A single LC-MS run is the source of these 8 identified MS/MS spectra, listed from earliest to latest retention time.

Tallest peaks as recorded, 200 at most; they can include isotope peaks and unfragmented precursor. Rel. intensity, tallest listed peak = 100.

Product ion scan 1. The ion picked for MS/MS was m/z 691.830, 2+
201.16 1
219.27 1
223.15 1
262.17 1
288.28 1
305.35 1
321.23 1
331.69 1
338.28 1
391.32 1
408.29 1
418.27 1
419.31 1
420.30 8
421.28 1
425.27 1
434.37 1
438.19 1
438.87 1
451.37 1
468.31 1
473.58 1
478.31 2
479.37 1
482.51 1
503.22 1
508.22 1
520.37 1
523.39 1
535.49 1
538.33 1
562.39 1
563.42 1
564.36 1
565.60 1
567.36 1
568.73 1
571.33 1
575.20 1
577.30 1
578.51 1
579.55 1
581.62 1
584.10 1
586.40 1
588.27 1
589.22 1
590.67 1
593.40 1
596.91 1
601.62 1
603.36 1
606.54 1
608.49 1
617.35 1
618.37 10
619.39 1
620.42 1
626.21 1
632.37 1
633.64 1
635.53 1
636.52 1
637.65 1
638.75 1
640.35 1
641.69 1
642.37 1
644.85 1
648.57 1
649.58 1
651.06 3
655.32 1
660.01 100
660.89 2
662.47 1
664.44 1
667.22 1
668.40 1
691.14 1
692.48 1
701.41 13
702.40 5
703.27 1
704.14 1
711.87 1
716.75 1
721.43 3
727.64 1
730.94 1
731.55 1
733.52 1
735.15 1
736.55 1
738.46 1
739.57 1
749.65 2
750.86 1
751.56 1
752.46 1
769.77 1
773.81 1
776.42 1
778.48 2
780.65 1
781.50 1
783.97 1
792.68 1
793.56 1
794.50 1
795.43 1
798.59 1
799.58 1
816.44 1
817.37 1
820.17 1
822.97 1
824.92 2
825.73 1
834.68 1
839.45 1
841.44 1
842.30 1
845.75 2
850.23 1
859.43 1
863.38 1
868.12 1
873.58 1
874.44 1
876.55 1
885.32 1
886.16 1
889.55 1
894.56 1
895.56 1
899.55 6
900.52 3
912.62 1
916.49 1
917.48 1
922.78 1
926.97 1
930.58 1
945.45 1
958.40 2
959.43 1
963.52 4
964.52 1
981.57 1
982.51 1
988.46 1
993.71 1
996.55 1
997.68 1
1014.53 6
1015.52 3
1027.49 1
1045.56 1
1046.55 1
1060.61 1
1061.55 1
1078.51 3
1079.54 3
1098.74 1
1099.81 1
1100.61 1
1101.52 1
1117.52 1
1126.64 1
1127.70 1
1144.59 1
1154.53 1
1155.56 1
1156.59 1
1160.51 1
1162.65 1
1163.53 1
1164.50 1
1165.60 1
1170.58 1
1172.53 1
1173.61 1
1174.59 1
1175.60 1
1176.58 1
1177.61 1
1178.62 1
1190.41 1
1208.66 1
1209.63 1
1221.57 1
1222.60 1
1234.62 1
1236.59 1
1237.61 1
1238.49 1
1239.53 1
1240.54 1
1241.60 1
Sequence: [iTRAQ8plex]-DM[Oxidation]DLYSYR 0.90
Monoisotopic mass: 1381.6491 Da
Explained peaks: {"420.30": "b1", "421.28": "b1 13C", "701.41": "y5", "702.40": "y5 13C", "778.48": "b4-NH3", "963.52": "y7", "964.52": "y7 13C"}

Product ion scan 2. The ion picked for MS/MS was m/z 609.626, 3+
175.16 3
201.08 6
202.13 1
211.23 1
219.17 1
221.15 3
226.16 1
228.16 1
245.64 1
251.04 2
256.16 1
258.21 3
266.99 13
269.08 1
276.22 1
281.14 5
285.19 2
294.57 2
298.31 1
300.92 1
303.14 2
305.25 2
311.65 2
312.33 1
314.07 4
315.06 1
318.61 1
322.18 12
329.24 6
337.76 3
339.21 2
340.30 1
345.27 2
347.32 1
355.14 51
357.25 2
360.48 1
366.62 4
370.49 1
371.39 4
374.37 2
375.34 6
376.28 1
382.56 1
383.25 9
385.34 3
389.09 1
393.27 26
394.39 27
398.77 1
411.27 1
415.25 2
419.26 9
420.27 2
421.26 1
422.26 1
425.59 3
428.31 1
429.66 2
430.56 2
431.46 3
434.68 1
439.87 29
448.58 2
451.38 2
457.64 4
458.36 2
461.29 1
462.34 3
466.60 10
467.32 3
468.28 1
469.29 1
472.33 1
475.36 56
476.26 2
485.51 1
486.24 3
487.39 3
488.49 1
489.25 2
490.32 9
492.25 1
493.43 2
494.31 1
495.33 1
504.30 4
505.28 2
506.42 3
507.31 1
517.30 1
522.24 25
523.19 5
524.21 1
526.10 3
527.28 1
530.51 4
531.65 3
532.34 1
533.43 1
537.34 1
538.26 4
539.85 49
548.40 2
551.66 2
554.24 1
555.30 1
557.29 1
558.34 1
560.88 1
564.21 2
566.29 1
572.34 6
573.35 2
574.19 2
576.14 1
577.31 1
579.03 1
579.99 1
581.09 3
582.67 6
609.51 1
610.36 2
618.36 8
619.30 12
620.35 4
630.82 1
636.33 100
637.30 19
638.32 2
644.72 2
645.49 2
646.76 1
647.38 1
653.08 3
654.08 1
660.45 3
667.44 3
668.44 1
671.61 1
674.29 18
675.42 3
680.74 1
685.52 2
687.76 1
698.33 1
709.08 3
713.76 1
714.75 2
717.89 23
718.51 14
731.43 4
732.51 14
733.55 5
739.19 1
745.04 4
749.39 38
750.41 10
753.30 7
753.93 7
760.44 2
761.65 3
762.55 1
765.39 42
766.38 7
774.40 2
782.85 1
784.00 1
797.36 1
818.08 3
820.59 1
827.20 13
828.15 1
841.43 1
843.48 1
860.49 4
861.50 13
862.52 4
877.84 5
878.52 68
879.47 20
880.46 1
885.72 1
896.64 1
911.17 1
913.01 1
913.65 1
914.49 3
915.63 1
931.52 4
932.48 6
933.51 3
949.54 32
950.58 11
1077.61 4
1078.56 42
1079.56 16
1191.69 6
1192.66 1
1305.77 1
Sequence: [iTRAQ8plex]-NADC[Carbamidomethyl]LAELNEAM[Oxidation]R 0.99
Monoisotopic mass: 1825.8605 Da
Explained peaks: {"175.16": "y1", "322.18": "y2", "383.25": "b4^2+", "393.27": "y3", "419.26": "b1", "420.27": "b1 13C", "439.87": "y7^2+", "462.34": "a2", "475.36": "y8^2+ or b6^2+", "490.32": "b2", "504.30": "y4-H2O", "522.24": "y4", "523.19": "y4 13C", "539.85": "b7^2+", "618.36": "y5-H2O", "619.30": "y5-NH3", "620.35": "y5-NH3 13C", "636.33": "y5", "637.30": "y5 13C", "717.89": "b10^2+", "731.43": "y6-H2O", "749.39": "y6", "750.41": "y6 13C", "765.39": "b4", "766.38": "b4 13C", "827.20": "b12^2+", "861.50": "b5-NH3", "862.52": "b5-NH3 13C", "878.52": "b5 or y7", "949.54": "y8 or b6", "1078.56": "b7", "1079.56": "b7 13C", "1191.69": "b8", "1192.66": "b8 13C"}

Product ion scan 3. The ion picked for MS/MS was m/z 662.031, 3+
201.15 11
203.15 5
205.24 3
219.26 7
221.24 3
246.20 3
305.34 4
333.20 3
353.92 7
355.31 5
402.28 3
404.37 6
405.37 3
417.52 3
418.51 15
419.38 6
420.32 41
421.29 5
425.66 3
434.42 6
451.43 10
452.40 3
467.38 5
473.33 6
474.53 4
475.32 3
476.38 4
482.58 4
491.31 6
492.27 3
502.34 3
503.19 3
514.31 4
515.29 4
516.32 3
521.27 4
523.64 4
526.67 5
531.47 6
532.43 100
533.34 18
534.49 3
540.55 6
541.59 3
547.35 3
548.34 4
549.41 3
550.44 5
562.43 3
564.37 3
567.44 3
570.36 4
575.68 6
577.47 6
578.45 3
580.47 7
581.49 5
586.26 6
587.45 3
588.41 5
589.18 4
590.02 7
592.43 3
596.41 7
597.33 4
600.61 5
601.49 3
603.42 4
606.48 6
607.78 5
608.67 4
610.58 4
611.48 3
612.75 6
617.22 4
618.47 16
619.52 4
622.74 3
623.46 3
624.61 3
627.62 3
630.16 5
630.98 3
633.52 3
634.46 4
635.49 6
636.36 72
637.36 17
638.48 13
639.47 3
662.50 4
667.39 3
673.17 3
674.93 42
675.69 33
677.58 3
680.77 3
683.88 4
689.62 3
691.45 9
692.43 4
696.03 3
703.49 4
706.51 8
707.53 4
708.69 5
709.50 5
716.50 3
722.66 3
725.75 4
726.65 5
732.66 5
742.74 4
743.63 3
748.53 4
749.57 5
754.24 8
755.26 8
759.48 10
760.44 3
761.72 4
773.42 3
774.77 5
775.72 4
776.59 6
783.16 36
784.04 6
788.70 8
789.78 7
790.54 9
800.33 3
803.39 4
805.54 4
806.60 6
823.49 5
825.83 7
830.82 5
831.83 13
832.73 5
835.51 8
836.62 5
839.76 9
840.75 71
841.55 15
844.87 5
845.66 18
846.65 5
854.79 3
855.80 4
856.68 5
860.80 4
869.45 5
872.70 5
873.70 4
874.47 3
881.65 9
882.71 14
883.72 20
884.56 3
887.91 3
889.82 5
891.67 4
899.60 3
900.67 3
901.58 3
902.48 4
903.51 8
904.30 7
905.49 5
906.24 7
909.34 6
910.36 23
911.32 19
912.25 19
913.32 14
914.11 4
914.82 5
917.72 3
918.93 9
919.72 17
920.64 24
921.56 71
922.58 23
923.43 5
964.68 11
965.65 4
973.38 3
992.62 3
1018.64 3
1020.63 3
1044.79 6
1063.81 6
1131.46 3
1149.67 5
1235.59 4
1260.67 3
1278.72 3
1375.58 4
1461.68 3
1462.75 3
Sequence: [iTRAQ8plex]-DTDLGDVEEK[iTRAQ8plex]VR 0.99
Monoisotopic mass: 1983.0734 Da
Explained peaks: {"418.51": "y4^2+", "420.32": "b1", "421.29": "b1 13C", "521.27": "b2", "532.43": "y6^2+", "618.47": "y8^2+ or b3-H2O", "636.36": "b3", "637.36": "b3 13C", "674.93": "y9^2+", "706.51": "y3", "707.53": "y3 13C", "783.16": "y11^2+", "835.51": "y4", "836.62": "y4 13C", "903.51": "b6-H2O", "921.56": "b6", "922.58": "b6 13C", "964.68": "y5", "965.65": "y5 13C", "1020.63": "b7", "1149.67": "b8", "1278.72": "b9"}

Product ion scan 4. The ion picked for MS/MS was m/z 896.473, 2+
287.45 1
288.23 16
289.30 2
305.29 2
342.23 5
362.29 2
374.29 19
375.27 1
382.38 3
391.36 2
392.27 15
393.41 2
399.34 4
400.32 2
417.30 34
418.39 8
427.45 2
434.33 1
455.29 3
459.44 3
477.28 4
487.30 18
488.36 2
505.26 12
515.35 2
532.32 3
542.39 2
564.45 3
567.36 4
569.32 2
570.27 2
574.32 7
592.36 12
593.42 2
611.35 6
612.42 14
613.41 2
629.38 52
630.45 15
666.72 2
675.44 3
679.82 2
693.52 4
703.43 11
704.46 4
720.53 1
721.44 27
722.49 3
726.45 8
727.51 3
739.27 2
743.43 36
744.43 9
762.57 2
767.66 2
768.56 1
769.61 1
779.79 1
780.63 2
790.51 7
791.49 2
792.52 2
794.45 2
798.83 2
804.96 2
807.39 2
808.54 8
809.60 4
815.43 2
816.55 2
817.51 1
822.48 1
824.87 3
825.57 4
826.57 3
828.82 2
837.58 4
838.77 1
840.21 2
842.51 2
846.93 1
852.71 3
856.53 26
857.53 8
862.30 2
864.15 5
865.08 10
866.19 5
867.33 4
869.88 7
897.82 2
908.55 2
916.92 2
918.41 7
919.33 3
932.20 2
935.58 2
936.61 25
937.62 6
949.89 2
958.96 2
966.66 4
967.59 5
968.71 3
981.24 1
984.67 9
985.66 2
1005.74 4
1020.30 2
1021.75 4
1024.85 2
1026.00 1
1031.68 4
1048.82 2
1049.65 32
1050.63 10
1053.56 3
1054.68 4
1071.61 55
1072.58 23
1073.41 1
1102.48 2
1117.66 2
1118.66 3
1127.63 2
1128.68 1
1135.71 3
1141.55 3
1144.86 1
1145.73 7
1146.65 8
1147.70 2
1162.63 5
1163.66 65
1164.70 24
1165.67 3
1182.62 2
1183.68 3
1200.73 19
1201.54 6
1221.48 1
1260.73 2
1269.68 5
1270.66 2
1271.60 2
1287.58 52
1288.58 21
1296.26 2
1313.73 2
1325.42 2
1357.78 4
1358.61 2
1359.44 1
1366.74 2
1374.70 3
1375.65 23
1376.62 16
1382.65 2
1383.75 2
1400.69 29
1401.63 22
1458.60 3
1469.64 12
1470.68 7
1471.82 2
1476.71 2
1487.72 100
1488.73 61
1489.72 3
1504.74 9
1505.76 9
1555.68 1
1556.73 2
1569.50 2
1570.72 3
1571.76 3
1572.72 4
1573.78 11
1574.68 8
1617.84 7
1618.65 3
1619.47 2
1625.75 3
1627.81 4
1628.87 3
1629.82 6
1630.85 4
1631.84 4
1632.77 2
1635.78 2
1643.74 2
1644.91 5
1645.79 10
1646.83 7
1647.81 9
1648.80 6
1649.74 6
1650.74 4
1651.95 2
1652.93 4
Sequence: [iTRAQ8plex]-SLSESQLNPDELR 0.99
Monoisotopic mass: 1790.9317 Da
Explained peaks: {"288.23": "y2", "392.27": "b1", "393.41": "b1 13C", "399.34": "y3-H2O", "417.30": "y3", "418.39": "y3 13C", "487.30": "b2-H2O", "505.26": "b2", "515.35": "y4-NH3", "532.32": "y4", "564.45": "a3", "574.32": "b3-H2O", "592.36": "b3", "593.42": "b3 13C", "611.35": "y5-H2O", "612.42": "y5-NH3", "613.41": "y5-NH3 13C", "629.38": "y5", "630.45": "y5 13C", "693.52": "a4", "703.43": "b4-H2O", "721.44": "b4", "722.49": "b4 13C", "726.45": "y6-NH3", "727.51": "y6-NH3 13C", "743.43": "y6", "744.43": "y6 13C", "790.51": "b5-H2O", "791.49": "b5-H2O 13C", "808.54": "b5", "809.60": "b5 13C", "856.53": "y7", "857.53": "y7 13C", "908.55": "a6", "936.61": "b6", "937.62": "b6 13C", "967.59": "y8-NH3", "968.71": "y8-NH3 13C", "984.67": "y8", "985.66": "y8 13C", "1031.68": "b7-H2O", "1049.65": "b7", "1050.63": "b7 13C", "1053.56": "y9-H2O", "1071.61": "y9", "1072.58": "y9 13C", "1135.71": "a8", "1145.73": "b8-H2O", "1146.65": "b8-NH3", "1147.70": "b8-NH3 13C", "1163.66": "b8", "1164.70": "b8 13C", "1183.68": "y10-NH3", "1200.73": "y10", "1201.54": "y10 13C", "1260.73": "b9", "1269.68": "y11-H2O", "1287.58": "y11", "1288.58": "y11 13C", "1357.78": "b10-H2O", "1358.61": "b10-H2O 13C", "1375.65": "b10", "1376.62": "b10 13C", "1382.65": "y12-H2O", "1400.69": "y12", "1401.63": "y12 13C", "1487.72": "b11-NH3", "1488.73": "b11-NH3 13C", "1504.74": "b11", "1505.76": "b11 13C", "1617.84": "b12", "1618.65": "b12 13C"}

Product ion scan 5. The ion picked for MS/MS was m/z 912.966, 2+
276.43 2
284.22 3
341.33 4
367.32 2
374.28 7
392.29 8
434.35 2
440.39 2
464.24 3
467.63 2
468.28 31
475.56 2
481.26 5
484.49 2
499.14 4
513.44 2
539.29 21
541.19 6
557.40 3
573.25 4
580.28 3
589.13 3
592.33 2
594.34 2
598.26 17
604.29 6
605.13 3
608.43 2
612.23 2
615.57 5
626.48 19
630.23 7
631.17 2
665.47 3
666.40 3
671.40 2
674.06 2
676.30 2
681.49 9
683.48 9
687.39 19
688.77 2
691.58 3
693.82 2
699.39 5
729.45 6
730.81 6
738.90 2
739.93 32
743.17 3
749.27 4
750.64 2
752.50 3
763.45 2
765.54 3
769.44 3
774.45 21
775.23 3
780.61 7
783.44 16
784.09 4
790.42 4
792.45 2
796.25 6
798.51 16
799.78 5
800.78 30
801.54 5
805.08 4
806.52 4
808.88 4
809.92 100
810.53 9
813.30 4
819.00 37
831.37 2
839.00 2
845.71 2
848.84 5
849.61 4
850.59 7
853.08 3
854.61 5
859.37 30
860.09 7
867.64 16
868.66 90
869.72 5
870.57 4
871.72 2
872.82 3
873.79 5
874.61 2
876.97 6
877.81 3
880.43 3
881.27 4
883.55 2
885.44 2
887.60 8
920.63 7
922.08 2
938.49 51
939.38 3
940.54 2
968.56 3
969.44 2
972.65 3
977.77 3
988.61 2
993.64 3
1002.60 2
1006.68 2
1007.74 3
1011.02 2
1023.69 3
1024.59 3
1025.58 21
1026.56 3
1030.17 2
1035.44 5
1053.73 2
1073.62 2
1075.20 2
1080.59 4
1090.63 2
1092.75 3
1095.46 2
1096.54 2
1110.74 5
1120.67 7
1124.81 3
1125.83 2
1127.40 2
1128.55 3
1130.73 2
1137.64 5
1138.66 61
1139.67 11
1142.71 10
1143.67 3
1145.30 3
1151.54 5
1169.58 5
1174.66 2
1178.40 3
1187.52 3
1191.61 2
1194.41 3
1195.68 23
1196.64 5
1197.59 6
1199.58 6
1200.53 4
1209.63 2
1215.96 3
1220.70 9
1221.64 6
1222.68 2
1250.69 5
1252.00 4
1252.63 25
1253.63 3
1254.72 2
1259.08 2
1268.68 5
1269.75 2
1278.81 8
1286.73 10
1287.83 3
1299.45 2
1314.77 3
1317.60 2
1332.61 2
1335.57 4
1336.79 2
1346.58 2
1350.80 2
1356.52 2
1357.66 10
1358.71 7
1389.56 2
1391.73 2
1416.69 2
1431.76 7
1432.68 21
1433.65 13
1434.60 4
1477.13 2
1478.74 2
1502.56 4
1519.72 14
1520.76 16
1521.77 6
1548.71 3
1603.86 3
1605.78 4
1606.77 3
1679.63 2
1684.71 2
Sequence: [iTRAQ8plex]-YASGPSASLGGPESAVA 0.99
Monoisotopic mass: 1823.9208 Da
Explained peaks: {"440.39": "a1", "468.28": "b1", "539.29": "b2", "573.25": "y6", "598.26": "a3", "608.43": "b3-H2O", "626.48": "b3", "665.47": "b4-H2O", "683.48": "b4", "687.39": "y8", "752.50": "a5", "867.64": "b6", "887.60": "y10", "938.49": "b7", "939.38": "b7 13C", "1025.58": "b8", "1026.56": "b8 13C", "1120.67": "b9-H2O", "1138.66": "b9", "1139.67": "b9 13C", "1142.71": "y13", "1143.67": "y13 13C", "1195.68": "b10", "1196.64": "b10 13C", "1199.58": "y14", "1200.53": "y14 13C", "1252.63": "b11", "1253.63": "b11 13C", "1268.68": "y15-H2O", "1269.75": "y15-H2O 13C", "1286.73": "y15", "1287.83": "y15 13C", "1357.66": "y16", "1358.71": "y16 13C", "1478.74": "b13"}

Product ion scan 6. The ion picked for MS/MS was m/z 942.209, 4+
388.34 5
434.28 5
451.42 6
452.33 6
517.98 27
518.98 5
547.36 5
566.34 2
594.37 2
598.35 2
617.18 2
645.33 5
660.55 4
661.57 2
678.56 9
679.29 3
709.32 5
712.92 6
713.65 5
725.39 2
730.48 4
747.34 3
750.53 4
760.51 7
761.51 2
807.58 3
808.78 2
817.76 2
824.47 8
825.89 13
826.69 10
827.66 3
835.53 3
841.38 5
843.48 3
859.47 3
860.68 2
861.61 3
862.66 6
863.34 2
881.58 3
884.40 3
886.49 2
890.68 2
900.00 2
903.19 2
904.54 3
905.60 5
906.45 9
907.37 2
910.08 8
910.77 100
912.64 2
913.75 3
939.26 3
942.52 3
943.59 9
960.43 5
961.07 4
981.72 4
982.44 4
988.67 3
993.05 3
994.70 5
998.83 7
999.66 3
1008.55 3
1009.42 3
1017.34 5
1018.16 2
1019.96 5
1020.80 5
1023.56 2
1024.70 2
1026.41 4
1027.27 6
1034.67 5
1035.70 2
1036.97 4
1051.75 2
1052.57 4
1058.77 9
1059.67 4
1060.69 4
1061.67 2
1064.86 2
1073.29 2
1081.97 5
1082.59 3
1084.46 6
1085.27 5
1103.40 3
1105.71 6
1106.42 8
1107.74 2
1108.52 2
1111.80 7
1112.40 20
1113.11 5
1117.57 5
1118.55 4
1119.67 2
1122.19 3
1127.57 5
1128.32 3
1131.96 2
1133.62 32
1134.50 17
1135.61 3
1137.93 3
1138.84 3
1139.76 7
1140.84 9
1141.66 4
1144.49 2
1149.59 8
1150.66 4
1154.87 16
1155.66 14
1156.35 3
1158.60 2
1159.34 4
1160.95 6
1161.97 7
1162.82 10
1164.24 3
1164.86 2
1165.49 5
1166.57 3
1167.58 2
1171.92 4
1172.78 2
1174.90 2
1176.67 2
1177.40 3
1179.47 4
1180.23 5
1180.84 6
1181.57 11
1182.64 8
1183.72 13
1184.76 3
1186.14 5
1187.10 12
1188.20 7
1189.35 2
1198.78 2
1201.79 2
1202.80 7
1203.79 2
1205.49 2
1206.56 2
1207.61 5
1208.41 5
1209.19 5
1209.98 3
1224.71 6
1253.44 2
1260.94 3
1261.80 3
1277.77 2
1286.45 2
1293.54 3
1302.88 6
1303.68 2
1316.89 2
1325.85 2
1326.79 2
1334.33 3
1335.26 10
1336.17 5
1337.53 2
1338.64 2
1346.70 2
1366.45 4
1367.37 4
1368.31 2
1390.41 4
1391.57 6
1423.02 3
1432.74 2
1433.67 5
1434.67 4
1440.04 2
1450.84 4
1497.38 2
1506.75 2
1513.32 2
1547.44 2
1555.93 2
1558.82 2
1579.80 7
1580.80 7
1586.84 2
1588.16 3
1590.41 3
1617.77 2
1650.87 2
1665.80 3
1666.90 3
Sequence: [iTRAQ8plex]-M[Oxidation]AADDVEEYM[Oxidation]IERPEPEFQDLNEK[iTRAQ8plex]AR 0.99
Monoisotopic mass: 3764.8123 Da
Explained peaks: {"517.98": "y6^2+", "678.56": "y3", "709.32": "b4", "807.58": "y4", "808.78": "y4 13C", "824.47": "b5", "825.89": "y11^2+", "906.45": "b6-NH3", "907.37": "b6-NH3 13C", "1052.57": "b7", "1058.77": "b15^2+", "1162.82": "b17-H2O^2+", "1181.57": "b8", "1182.64": "b8 13C", "1277.77": "y8"}

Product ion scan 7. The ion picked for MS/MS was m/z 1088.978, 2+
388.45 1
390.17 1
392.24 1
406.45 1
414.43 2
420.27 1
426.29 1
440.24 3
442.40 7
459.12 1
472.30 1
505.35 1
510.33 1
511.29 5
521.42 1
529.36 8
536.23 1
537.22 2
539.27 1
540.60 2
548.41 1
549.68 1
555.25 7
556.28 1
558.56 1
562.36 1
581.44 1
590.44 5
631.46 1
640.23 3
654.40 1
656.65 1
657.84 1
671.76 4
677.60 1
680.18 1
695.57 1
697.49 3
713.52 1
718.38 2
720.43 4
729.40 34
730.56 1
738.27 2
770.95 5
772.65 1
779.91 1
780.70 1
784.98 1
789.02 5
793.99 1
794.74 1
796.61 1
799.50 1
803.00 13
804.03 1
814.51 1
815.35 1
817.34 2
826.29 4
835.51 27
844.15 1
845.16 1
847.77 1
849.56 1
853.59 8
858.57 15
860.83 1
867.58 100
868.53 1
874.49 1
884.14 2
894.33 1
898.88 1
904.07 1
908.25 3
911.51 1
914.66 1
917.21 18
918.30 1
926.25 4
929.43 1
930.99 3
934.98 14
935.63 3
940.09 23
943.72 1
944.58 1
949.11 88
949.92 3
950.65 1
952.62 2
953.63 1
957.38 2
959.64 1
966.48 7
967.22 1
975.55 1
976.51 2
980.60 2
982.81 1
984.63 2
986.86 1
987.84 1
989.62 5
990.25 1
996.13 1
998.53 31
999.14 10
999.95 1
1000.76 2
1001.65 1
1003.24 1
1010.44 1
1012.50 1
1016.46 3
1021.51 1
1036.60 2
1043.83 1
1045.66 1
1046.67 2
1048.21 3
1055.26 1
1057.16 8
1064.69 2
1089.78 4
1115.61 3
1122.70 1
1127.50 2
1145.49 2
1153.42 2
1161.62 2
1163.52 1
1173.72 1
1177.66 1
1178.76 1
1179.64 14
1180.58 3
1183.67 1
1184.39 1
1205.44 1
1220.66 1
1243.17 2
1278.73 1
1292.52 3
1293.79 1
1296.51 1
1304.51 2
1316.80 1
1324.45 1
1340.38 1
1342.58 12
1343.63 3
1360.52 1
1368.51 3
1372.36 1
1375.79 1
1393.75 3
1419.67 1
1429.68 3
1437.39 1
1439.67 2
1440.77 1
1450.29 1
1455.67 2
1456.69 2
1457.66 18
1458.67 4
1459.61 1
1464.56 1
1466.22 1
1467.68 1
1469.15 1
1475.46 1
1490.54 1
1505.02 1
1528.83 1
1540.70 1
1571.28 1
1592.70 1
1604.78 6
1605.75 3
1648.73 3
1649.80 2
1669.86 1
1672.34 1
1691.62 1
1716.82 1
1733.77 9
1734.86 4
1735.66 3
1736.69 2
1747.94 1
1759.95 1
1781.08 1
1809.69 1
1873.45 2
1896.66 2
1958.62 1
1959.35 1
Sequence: [iTRAQ8plex]-HSPSGM[Oxidation]FDYDFEYVY 0.99
Monoisotopic mass: 2175.9402 Da
Explained peaks: {"414.43": "a1", "442.40": "b1", "511.29": "b2-H2O", "529.36": "b2", "555.25": "y4-H2O", "556.28": "y4-H2O 13C", "720.43": "y5", "729.40": "b10^2+", "803.00": "b11^2+", "817.34": "y6-H2O", "835.51": "y6", "858.57": "b12-H2O^2+", "867.58": "b12^2+", "940.09": "b13-H2O^2+", "949.11": "b13^2+", "980.60": "y7-H2O", "998.53": "y7", "1036.60": "a7", "1064.69": "b7", "1179.64": "b8", "1180.58": "b8 13C", "1342.58": "b9", "1343.63": "b9 13C", "1429.68": "a10", "1457.66": "b10", "1458.67": "b10 13C", "1604.78": "b11", "1605.75": "b11 13C", "1648.73": "y13", "1649.80": "y13 13C", "1733.77": "b12", "1734.86": "b12 13C"}

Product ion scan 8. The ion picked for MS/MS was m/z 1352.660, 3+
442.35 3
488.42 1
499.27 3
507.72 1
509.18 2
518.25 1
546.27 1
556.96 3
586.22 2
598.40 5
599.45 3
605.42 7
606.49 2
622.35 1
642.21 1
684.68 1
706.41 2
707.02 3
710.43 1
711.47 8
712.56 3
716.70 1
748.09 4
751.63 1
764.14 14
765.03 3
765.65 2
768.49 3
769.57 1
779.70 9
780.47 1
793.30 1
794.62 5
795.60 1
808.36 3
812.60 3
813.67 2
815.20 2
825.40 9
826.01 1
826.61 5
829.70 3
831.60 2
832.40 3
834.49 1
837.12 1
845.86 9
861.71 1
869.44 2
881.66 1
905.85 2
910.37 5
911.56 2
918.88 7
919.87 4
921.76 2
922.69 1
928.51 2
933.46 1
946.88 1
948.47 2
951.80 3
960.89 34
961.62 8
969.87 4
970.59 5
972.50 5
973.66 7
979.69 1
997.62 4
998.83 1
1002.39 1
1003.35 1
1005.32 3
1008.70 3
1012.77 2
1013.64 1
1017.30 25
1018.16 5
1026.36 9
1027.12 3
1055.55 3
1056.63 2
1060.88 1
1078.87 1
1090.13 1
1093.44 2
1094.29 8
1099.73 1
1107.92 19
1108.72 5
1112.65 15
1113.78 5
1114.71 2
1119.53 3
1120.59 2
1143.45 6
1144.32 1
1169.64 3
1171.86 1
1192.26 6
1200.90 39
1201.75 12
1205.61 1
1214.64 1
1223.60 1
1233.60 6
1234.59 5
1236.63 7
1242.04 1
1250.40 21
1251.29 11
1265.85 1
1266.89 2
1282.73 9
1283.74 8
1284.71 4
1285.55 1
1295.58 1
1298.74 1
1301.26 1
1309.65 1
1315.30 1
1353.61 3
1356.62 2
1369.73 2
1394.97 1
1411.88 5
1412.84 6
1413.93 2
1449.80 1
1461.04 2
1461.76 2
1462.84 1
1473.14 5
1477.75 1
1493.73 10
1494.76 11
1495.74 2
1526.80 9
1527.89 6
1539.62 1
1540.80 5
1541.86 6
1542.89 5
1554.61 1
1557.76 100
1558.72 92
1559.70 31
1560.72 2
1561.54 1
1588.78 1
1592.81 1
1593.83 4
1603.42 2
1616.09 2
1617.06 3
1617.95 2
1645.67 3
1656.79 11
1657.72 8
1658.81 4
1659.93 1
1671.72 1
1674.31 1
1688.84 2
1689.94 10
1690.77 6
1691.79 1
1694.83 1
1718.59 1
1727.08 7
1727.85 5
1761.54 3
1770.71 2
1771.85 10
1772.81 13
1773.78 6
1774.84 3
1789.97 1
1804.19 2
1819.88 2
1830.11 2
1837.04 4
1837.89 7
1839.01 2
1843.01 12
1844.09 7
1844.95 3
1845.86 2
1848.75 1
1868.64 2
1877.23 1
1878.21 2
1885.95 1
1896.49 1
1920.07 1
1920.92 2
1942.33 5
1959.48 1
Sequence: [iTRAQ8plex]-HGVITGQDGIEDYFTLYADVPLNNM[Oxidation]FGYSTELR 0.99
Monoisotopic mass: 4054.9566 Da
Explained peaks: {"442.35": "b1", "499.27": "b2", "598.40": "b3", "605.42": "y5", "606.49": "y5 13C", "706.41": "b11^2+", "711.47": "b4", "712.56": "b4 13C", "764.14": "b12^2+", "768.49": "y6", "769.57": "y6 13C", "779.70": "y13^2+", "808.36": "y7-NH3", "812.60": "b5", "825.40": "y7", "845.86": "b13^2+", "972.50": "y8", "997.62": "b7", "1017.30": "b16-H2O^2+", "1026.36": "b16^2+", "1107.92": "b17^2+", "1112.65": "b8", "1113.78": "b8 13C", "1119.53": "y9", "1120.59": "y9 13C", "1169.64": "b9", "1200.90": "b19^2+", "1233.60": "y10", "1234.59": "y10 13C", "1250.40": "b20^2+", "1282.73": "b10", "1283.74": "b10 13C", "1411.88": "b11", "1526.80": "b12", "1527.89": "b12 13C", "1557.76": "y13", "1558.72": "y13 13C", "1656.79": "y14", "1657.72": "y14 13C", "1689.94": "b13", "1690.77": "b13 13C", "1771.85": "y15", "1772.81": "y15 13C", "1837.04": "b14", "1843.01": "y16", "1844.09": "y16 13C"}

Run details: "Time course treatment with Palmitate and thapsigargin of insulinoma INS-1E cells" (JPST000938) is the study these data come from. Species: Rattus rattus. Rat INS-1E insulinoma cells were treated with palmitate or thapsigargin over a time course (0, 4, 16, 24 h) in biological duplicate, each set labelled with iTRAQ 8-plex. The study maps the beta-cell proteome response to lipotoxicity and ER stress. Experimental condition: material: INS-1E insulinoma cells; strain: INS-1E. Digested with trypsin. Spectra were recorded on LTQ Orbitrap Velos using CID fragmentation. MS2 resolution: low (0.5 m/z tolerance).